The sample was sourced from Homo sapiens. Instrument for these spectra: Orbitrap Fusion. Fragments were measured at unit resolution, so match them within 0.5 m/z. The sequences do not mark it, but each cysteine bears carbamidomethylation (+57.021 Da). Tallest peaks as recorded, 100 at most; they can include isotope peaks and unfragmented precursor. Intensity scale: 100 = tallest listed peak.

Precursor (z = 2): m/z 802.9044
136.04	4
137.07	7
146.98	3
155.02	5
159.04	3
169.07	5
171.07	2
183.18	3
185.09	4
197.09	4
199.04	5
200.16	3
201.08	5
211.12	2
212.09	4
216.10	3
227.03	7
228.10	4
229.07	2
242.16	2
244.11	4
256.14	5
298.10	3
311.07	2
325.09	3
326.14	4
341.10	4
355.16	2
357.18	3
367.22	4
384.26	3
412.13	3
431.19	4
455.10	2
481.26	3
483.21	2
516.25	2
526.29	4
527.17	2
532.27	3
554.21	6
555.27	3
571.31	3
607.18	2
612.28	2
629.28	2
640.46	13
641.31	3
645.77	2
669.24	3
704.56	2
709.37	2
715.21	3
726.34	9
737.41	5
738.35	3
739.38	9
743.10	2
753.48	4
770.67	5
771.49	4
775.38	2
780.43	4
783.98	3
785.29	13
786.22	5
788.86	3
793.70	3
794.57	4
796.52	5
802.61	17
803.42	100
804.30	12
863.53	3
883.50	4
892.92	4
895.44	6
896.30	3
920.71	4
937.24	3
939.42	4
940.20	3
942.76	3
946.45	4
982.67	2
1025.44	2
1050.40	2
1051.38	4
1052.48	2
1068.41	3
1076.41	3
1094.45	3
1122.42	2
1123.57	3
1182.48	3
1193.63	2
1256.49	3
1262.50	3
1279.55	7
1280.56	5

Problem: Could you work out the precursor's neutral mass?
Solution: 1603.794 Da, obtained as 2 × (m/z − 1.00728).

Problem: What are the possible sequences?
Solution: {"VPEPNENVGDAVQTK[Label:13C(6)15N(2)]": "very high"}

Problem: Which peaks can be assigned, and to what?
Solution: 640.46 y12 2+, 726.34 y7, 137.07 y1-H2O, 1279.55 y12, 554.21 y5, 256.14 y2, 1280.56 y12 iso1, 169.07 a2, 155.02 y1, 197.09 b2, 753.48 y14 2+, 939.42 y9, 326.14 b3, 1051.38 b10, 780.43 b7, 298.10 a3, 384.26 y3, 1068.41 y10, 1182.48 y11, 793.70 precursor-H2O 2+, 669.24 y6, 483.21 y4, 1052.48 b10 iso1, 1122.42 b11

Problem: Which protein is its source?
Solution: Pogo transposable element with ZNF domain (POGZ, Q7Z3K3), residues 450 to 464.